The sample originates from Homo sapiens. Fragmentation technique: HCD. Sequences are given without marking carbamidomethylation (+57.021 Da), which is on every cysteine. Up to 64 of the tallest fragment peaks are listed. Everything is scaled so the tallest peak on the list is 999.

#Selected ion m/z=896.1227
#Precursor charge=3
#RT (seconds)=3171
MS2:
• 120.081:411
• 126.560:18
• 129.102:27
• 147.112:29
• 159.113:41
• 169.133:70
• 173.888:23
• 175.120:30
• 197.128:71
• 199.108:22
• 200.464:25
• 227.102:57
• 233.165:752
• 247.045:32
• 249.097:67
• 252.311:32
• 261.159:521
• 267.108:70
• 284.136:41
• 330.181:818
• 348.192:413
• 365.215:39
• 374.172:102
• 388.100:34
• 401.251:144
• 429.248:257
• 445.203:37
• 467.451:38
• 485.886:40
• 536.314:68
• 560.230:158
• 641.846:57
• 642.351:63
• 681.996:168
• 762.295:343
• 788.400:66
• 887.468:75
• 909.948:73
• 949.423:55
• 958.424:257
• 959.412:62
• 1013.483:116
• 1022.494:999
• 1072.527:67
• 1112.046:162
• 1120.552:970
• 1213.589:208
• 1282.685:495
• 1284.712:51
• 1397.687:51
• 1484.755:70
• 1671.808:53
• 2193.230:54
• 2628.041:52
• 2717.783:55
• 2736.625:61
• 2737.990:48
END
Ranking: {"FISVPVPEFADSDPANIVHDFNKK": "90%"}
Modifications: none; Monoisotopic mass: 2685.3439 Da; Error: +0.9 ppm; Intensity explained: 77%; Organism: Homo sapiens
Fragment matches: 147.112 y1 | 536.314 y4 | 788.400 y6 | 887.468 y7 | 1282.685 y11 | 641.846 y11^2+ | 1484.755 y13 | 1022.494 y18^2+ | 1120.552 y20^2+ | 1213.589 y22^2+ | 261.159 b2 | 348.192 b3 | 129.102 y1-H2O | 1013.483 y18-H2O^2+ | 1112.046 y20-NH3^2+ | 330.181 b3-H2O | 429.248 b4-H2O | 233.165 a2 | 169.133 int(VP-CO) | 197.128 int(VP) | 199.108 int(PE-CO) | 227.102 int(PE) | 374.172 int(PEF) | 445.203 int(PEFA) | 560.230 int(PEFAD) | 120.081 imm(F) | 642.351 y11^2+ isotope